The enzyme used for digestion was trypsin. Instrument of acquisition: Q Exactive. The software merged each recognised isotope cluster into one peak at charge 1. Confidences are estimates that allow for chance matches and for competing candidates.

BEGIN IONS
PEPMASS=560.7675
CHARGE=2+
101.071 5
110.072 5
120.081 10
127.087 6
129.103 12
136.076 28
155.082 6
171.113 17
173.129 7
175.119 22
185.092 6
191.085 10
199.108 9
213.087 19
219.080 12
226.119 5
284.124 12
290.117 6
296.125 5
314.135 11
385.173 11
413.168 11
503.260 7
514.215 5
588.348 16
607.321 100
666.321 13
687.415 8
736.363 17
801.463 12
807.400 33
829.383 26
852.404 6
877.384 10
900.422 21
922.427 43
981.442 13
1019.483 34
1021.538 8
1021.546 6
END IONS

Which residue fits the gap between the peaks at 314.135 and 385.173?
They sit 71.038 apart, and that matches alanine (A) (residue mass 71.037).

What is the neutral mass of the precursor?
1119.520 Da, calculated as (m/z − 1.00728) × 2.

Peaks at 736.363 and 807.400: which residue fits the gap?
Observed difference: 71.037. Matching residue: alanine (A). Residue mass: 71.037.

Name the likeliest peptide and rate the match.
TPDAEPATYR (0.99)

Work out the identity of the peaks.
175.119 -> y1 +R; 607.321 -> y5; 736.363 -> y6 +E; 807.400 -> y7 +A; 922.427 -> y8 +D; 1019.483 -> y9 +P; 199.108 -> b2 +TP; 314.135 -> b3 +D; 385.173 -> b4 +A; 514.215 -> b5 +E; 296.125 -> b3-H2O; 171.113 -> a2; 185.092 -> int PD-CO; 213.087 -> int PD; 284.124 -> int PDA; 413.168 -> int PDAE; 136.076 -> imm(Y)

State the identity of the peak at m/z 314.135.
m/z: 314.135 | Ion: b3 | Description: the first 3 residues (TPD), charge 1+

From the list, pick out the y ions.
y1, y5, y6, y7, y8 and y9.

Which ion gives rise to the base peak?
The peak at m/z 607.321 is y5: the last 5 residues (PATYR), charge 1+.